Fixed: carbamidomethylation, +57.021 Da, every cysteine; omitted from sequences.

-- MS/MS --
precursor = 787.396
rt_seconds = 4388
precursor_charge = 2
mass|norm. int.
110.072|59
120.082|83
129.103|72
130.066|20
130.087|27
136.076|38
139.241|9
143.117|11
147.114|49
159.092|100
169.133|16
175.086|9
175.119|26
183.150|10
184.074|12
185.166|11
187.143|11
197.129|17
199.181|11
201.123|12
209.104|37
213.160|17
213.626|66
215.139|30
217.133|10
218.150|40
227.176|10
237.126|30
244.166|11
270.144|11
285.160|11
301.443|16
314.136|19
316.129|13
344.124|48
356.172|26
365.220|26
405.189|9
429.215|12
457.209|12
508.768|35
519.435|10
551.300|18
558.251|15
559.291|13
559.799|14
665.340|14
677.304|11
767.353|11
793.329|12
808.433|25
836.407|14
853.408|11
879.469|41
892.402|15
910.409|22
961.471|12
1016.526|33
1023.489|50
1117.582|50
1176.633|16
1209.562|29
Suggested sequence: [+27.9949]-EWITHASGIWFAK
Confidence: very likely, 90%
Modifications: formylation on the N-terminus
Calculated mass: 1572.7725 Da
Share of listed intensity explained: 66%
Backbone bonds with an ion: 10 of 12
Organism: Danio rerio
Interpreted peaks: {"110.07": "immonium H", "120.08": "immonium F", "129.10": "y1-H2O", "130.09": "y1-NH3", "147.11": "y1", "159.09": "immonium W", "187.14": "int IT-CO", "197.13": "int IT-H2O", "201.12": "y2-NH3", "209.10": "int HA", "215.14": "int IT", "218.15": "y2", "316.13": "a2", "344.12": "b2", "365.22": "y3", "405.19": "int WFA", "429.22": "a3", "457.21": "b3", "508.77": "y9++", "551.30": "y4", "558.25": "b4", "559.29": "y10++", "677.30": "b5-H2O", "808.43": "y7", "879.47": "y8", "892.40": "b8-H2O", "910.41": "b8", "1016.53": "y9", "1023.49": "b9", "1117.58": "y10", "1209.56": "b10"}

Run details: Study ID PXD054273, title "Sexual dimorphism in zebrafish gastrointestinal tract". Species of origin: Danio rerio. Sample conditions: material: gastrointestinal tract. The peptides come from proteins digested with trypsin. Run on Q Exactive HF, fragmented with HCD.